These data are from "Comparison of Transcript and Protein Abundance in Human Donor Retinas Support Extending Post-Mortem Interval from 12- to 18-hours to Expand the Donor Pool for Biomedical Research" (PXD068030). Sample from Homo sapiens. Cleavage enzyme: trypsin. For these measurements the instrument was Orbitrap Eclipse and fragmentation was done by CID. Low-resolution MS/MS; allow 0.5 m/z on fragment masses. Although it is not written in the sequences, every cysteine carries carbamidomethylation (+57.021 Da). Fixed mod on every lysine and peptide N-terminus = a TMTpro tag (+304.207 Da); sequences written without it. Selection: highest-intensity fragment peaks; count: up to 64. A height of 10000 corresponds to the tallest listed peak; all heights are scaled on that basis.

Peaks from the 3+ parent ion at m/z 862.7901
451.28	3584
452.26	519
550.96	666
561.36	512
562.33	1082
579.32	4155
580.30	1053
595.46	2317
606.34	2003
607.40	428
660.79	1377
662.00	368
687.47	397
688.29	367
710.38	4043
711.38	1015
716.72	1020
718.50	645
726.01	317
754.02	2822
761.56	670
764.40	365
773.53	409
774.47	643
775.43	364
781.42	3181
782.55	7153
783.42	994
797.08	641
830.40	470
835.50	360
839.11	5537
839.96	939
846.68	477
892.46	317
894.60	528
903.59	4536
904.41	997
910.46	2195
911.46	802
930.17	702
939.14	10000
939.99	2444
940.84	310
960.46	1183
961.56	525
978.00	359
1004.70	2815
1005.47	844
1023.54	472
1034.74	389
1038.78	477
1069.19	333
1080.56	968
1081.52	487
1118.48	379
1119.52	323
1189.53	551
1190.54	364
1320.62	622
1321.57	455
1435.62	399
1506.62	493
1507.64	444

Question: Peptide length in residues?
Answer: Length: 19 residues.

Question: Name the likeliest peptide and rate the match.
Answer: TSLPAWSAAMDAGLEAMQK
Posterior probability: 99%
Runners-up: none found

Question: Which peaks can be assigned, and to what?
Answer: b16++ at 939.14, b13++ at 782.55, b14++ at 839.11, b15++ at 903.59, y2 at 579.32, y3 at 710.38, y1 at 451.28, y4 at 781.42, b12++ at 754.02, b17++ at 1004.70, b9++ at 595.46, y5 at 910.46, b3 at 606.34, b10++ at 660.79, b6 at 960.46, y2-NH3 at 562.33, y2 isotope at 580.30, y3 isotope at 711.38, y7 at 1080.56, y5 isotope at 911.46, b11++ at 718.50, b5 at 774.47, b10 at 1320.62, b9 at 1189.53, b15-H2O++ at 894.60, b6 isotope at 961.56, y1 isotope at 452.26, y2-H2O at 561.36, b12 at 1506.62, y7 isotope at 1081.52, y6 at 1023.54, b10 isotope at 1321.57, b12 isotope at 1507.64, b3 isotope at 607.40, b13-H2O++ at 773.53, b11 at 1435.62, b8 at 1118.48, y4-NH3 at 764.40, b5 isotope at 775.43, b9 isotope at 1190.54, b8 isotope at 1119.52, y5-H2O at 892.46